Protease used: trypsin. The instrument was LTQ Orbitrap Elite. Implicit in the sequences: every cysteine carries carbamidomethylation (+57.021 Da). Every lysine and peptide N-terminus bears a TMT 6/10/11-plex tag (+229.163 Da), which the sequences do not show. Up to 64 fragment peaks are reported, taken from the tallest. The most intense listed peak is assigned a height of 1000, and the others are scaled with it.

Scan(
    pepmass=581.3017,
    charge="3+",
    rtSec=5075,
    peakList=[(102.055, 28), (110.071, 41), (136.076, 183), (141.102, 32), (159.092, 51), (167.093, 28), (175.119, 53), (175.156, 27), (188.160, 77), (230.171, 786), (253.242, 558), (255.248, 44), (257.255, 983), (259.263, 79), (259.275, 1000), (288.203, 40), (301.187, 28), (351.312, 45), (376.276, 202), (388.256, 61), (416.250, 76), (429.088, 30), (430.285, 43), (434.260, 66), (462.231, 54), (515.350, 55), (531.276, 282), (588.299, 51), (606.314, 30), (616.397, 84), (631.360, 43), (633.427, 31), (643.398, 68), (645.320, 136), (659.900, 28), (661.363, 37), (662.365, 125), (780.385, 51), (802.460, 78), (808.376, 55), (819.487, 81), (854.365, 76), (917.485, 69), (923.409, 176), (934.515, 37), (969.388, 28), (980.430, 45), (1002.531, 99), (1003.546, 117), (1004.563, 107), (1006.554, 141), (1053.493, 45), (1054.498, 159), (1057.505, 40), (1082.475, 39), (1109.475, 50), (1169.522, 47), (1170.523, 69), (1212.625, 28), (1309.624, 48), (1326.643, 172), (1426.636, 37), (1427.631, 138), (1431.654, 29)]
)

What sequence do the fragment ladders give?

Precursor m/z 581.3017 at 3+ works out to 1740.883 Da neutral mass.

The y-ion series, read from the C-terminus, with a start of 19.018 (water plus a proton):
y1 376.276: +357.258 = K(+229.16)
y3 633.427: +257.151 = a gap that could be R + T
y? 819.487: +186.060 = a gap that could be W, or A + D, or E + G
y? 934.515: +115.028 = D
y? 1326.643: +392.128 = an unassigned stretch
Going from the last y ion to the whole peptide (MH+): 415.25 = W with the terminal +229.16

Beginning at a proton (1.007), read the b ions from the N-terminus:
b1 416.250: +415.243 = W with the terminal +229.16
b2 531.276: +115.026 = possibly D
b3 588.299: +57.023 = G
b4 645.320: +57.021 = G
b5 808.376: +163.056 = Y
b6 923.409: +115.033 = D
b7 980.430: +57.021 = G
b8 1109.475: +129.045 = E
Difference between MH+ less water and the last b ion: 614.40 = an unassigned stretch

So far the sequence reads W{115.026}GGYDGE{257.151}K, with masses in place of the unread parts.

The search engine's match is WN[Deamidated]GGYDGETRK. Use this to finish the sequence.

Gap 115.026 -> N[Deamidated] (115.027)
Gap 257.151 -> TR (257.149)
Its calculated mass is 1740.884 Da, and the precursor gives 1740.883.

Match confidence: 0.99
Interpreted peaks: 230.171 -> cleaved tag; 531.276 -> b2+; 376.276 -> y1+; 136.076 -> immonium Y; 923.409 -> b6+; 1326.643 -> y10+; 645.320 -> b4+; 616.397 -> y3-NH3+; 819.487 -> y5+; 802.460 -> y5-NH3+; 416.250 -> b1+; 917.485 -> y6-NH3+; 388.256 -> a1+; 515.350 -> y2-NH3+; 808.376 -> b5+; 159.092 -> immonium W; 588.299 -> b3+; 780.385 -> a5+; 1109.475 -> b8+; 1309.624 -> y10-NH3+; 980.430 -> b7+; 934.515 -> y6+; 633.427 -> y3+; 606.314 -> y9++; 102.055 -> immonium E